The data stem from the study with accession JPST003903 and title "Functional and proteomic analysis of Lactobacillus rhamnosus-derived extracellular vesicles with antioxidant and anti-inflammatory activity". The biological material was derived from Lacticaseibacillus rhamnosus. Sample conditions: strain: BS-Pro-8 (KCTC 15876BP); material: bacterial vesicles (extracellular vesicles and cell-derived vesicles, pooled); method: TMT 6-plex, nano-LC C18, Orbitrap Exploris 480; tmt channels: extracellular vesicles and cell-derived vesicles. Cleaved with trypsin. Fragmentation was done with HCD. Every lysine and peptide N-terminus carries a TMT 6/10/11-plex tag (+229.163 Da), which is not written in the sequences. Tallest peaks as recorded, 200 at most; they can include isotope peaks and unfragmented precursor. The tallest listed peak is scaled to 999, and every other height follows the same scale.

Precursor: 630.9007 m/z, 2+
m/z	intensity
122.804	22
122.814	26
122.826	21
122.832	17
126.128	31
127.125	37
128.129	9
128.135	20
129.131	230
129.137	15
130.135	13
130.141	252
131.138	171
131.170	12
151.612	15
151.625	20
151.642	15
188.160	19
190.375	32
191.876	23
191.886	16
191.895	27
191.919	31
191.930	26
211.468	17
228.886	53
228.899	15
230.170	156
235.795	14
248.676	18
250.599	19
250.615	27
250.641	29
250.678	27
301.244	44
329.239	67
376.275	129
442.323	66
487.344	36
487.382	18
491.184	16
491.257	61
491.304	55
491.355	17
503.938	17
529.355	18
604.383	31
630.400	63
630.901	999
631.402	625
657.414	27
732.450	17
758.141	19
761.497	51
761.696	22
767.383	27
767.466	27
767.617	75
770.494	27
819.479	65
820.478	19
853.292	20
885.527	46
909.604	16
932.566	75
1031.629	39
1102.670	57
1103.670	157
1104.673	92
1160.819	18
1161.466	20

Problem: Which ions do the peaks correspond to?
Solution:
ion	m/z
y1 +K	376.28
y2 +D	491.30
y3 +I	604.38
y4 +Q	732.45
y5 +S	819.48
y6 +L	932.57
b1 +V	329.24
b2 +L	442.32
b3 +S	529.36
b4 +Q	657.41
b5 +I	770.49
b6 +D	885.53
a1	301.24
precursor^2	630.90
whole tag	230.17
reporter ion	126.13
reporter ion	127.13
reporter ion	128.13
reporter ion	128.14
reporter ion	129.13
reporter ion	129.14
reporter ion	130.14
reporter ion	130.14
reporter ion	131.14
precursor^2+i	631.40
y5+i	820.48

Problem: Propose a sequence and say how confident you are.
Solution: {"VLSQIDK": "confident"}

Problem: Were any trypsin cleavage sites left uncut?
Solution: Zero missed sites.